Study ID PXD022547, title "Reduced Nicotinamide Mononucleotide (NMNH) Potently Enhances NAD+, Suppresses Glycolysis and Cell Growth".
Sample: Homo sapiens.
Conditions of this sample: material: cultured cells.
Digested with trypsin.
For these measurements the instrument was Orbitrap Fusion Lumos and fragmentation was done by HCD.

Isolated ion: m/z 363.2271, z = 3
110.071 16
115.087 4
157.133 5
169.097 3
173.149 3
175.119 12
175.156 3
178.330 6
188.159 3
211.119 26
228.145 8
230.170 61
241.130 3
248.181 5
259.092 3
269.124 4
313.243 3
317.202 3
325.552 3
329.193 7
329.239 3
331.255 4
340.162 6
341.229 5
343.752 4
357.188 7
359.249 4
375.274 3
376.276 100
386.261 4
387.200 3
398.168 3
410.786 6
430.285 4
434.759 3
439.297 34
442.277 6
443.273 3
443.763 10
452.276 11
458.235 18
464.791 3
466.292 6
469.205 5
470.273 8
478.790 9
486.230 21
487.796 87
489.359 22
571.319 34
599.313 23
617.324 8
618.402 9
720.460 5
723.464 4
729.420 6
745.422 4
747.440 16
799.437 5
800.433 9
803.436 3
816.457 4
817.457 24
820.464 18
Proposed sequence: IAREEIK[+229.1629]
Probability correct: 50%
Other candidates: LAREEIK[+229.1629] [50%]
The I/L forms fit the peaks equally well.
Precursor neutral mass: 1086.659 Da
Assignments, assuming the first: 376.276 -> y1, 489.359 -> y2, 618.402 -> y3, 747.440 -> y4, 452.276 -> y5++, 487.796 -> y6++, 341.229 -> b3, 470.273 -> b4, 599.313 -> b5, 359.249 -> y1-NH3, 443.273 -> y5-H2O++, 443.763 -> y5-NH3++, 478.790 -> y6-H2O++, 157.133 -> a2, 442.277 -> a4, 571.319 -> a5, 228.145 -> internal AR, 259.092 -> internal EE, 357.188 -> internal ARE, 486.230 -> internal AREE, 230.170 -> tag ion